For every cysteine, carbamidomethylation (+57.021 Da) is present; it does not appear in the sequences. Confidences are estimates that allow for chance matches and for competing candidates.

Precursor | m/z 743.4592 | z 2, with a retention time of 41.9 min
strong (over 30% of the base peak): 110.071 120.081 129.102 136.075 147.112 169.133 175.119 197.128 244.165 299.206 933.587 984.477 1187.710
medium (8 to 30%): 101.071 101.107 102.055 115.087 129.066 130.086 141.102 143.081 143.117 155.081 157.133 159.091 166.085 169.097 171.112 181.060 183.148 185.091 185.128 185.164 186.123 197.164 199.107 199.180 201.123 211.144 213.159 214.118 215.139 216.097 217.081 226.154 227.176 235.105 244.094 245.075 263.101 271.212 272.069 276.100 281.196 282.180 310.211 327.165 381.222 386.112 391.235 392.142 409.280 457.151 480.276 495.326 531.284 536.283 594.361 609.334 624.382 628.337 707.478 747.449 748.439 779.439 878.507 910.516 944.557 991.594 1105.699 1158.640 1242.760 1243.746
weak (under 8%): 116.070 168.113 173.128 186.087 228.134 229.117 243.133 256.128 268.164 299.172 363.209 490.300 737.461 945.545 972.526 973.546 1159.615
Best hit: KGIPVLVGLLDHPK
Conf.: high, 99%
PTMs: none
Molecular formula: C70H120N18O17
Error: -2.7 ppm
Protein: Catenin delta-1 (CTNND1, O60716)
Protein's organism: Homo sapiens
Measured neutral mass: 1484.904 Da
Stretches of unproven order: K1-G2, P4-V5, G8-L9, L10-D11
Ions assigned: 147.112 y1 | 244.165 y2 | 381.222 y3 | 609.334 y5 | 779.439 y7 | 878.507 y8 | 991.594 y9 | 1187.710 y11 | 594.361 y11²⁺ | 186.123 b2 | 299.206 b3 | 495.326 b5 | 707.478 b7 | 1105.699 b11 | 1242.760 b12 | 129.102 y1-H2O | 130.086 y1-NH3 | 226.154 y2-H2O | 168.113 b2-H2O | 169.097 b2-NH3 | 281.196 b3-H2O | 282.180 b3-NH3 | 101.107 a1 | 271.212 a3 | 268.164 internal GIP | 310.211 internal IPV | 409.280 internal PVLV | 110.071 Imm-H

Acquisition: Biological source: Homo sapiens. Sample details: run type: fraction series; strain: HCCLM3; material: cells; health: hepatocellular carcinoma; method: Q Exactive, data-dependent LC-MS/MS. Ion dissociation was performed by HCD.